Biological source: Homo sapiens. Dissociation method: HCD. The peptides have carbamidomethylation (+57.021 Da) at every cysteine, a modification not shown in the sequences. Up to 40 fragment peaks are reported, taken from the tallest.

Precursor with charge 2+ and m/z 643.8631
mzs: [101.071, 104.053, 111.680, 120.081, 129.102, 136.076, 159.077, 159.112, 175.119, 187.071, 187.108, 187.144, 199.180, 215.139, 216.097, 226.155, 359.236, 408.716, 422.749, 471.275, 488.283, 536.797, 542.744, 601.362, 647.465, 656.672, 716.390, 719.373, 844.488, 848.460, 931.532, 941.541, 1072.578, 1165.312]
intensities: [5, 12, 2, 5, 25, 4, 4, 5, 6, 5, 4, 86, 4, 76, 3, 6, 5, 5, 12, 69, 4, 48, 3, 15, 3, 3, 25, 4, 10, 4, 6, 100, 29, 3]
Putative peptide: TIMPKDIQ(+0.98)LAR
Assignment confidence: high, 99%
Modified residues: deamidation on Q8 | Molecular formula: C56H99N15O17S | Cleavages seen: 8 of 10
Ions assigned:
m/z 104.053: Imm-M
m/z 175.119: y1
m/z 187.144: a2
m/z 215.139: b2
m/z 226.155: int PK
m/z 359.236: y3
m/z 422.749: y7^2
m/z 471.275: y8^2
m/z 488.283: y4
m/z 536.797: y9^2
m/z 601.362: y5
m/z 716.390: y6
m/z 844.488: y7
m/z 941.541: y8
m/z 1072.578: y9